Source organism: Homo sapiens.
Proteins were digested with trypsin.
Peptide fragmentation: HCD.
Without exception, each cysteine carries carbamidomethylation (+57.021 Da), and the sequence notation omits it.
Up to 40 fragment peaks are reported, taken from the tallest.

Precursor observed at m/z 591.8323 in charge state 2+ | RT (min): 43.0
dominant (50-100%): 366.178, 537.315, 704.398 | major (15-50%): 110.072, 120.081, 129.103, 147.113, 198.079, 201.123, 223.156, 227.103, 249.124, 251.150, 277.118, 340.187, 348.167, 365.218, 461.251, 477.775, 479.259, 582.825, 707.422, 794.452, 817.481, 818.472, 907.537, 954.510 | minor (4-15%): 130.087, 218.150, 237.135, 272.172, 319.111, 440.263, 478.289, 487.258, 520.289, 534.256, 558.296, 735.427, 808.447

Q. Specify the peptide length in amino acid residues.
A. Length: 10 residues.

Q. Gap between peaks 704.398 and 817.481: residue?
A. The residue mass of leucine or isoleucine (L/I) is 113.084, which matches the gap of 113.083.

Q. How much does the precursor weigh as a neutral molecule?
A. It is 1181.650 Da, since (m/z − 1.00728) × 2 gives that value.

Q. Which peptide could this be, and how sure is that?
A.
1. EVHLPEIFAK, probability 99%

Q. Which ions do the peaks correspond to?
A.
147.113: y1
218.150: y2
365.218: y3
704.398: y6
817.481: y7
477.775: y8^2
366.178: b3
479.259: b4
129.103: y1-H2O
130.087: y1-NH3
348.167: b3-H2O
461.251: b4-H2O
201.123: a2
582.825: precursor-H2O^2
223.156: HL-CO internal
227.103: PE internal
237.135: VH internal
251.150: HL internal
340.187: LPE internal
487.258: PEIF internal
558.296: PEIFA internal
110.072: imm. H
120.081: imm. F

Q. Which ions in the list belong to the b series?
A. b3 and b4.

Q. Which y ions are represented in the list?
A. y1, y2, y3, y6, y7 and y8.

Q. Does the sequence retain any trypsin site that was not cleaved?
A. None.